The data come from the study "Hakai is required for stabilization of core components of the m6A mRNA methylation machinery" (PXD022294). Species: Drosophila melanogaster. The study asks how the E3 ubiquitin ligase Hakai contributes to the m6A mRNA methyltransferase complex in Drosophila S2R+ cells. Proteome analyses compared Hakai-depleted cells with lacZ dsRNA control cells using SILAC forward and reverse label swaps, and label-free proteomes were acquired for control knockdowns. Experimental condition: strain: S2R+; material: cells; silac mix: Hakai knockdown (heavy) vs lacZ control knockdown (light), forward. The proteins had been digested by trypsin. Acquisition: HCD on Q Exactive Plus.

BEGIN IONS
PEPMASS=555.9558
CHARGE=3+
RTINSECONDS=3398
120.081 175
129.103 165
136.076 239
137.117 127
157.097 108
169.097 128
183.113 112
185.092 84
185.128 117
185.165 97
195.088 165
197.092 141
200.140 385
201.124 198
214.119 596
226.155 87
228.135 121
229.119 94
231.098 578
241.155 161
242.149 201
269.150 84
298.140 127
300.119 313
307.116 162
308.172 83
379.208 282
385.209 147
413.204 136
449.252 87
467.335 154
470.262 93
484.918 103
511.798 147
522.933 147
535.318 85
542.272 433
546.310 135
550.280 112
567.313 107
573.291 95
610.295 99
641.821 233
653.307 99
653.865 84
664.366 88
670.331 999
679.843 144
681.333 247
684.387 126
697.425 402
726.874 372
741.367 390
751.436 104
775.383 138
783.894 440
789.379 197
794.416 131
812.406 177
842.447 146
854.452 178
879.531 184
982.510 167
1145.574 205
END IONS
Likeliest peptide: VNIGHYQLAQYHGR[Label:13C(6)15N(4)] (almost certain, 99%)
Error: +2.7 ppm
Matched intensity: 53%
Bond coverage: 12 of 13
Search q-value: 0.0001
Residues the ladder does not order: I3-G4
Marked peaks: 185.13 y1, 242.15 y2, 379.21 y3, 542.27 y4, 670.33 y5, 741.37 y6, 854.45 y7, 982.51 y8, 1145.57 y9, 573.29 y9^2, 641.82 y10^2, 726.87 y12^2, 484.92 y12^3, 783.89 y13^2, 522.93 y13^3, 214.12 b2, 812.41 b7, 653.31 y5-NH3, 775.38 y13-NH3^2, 197.09 b2-NH3, 550.28 prec-NH3^3, 195.09 internal GH, 200.14 internal NI-CO, 228.14 internal NI, 308.17 internal IGH, 136.08 immonium Y